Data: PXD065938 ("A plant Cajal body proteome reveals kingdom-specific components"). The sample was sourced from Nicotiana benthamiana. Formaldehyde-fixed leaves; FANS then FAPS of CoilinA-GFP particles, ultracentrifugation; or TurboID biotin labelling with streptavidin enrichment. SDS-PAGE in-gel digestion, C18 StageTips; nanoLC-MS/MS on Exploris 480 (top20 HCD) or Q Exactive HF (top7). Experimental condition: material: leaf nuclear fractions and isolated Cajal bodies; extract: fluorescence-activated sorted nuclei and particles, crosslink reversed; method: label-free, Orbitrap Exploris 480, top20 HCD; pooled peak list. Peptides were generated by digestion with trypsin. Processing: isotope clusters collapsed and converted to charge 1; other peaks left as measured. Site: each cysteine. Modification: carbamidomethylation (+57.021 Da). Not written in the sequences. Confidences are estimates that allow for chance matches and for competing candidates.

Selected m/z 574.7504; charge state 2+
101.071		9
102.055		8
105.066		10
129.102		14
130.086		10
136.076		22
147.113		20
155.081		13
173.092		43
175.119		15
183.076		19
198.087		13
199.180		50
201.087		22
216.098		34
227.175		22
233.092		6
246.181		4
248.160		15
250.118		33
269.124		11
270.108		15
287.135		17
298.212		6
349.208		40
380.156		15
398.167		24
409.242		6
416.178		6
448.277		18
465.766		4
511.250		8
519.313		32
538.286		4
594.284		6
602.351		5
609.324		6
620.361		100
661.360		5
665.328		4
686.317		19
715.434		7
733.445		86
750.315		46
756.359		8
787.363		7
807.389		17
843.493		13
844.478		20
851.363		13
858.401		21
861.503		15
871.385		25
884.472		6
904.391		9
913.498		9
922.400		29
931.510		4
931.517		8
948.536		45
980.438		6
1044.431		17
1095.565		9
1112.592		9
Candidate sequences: {"NYDM[Oxidation]AEYVK": "probable, 90%"}
Calculated monoisotopic mass: 1147.4856 Da | Matched intensity: 15% | Bonds covered: 7 of 8 | Neutral mass: 1147.486 Da | Order taken from the database: N1-Y2
Fragment assignments: 147.113 = y(1)+, 246.181 = y(2)+, 409.242 = y(3)+, 538.286 = y(4)+, 609.324 = y(5)+, 756.359 = y(6)+, 871.385 = y(7)+, 129.102 = y(1)-H2O+, 130.086 = y(1)-NH3+, 807.389 = y(7)-CH4SO+, 250.118 = a(2)+, 102.055 = immonium E, 136.076 = immonium Y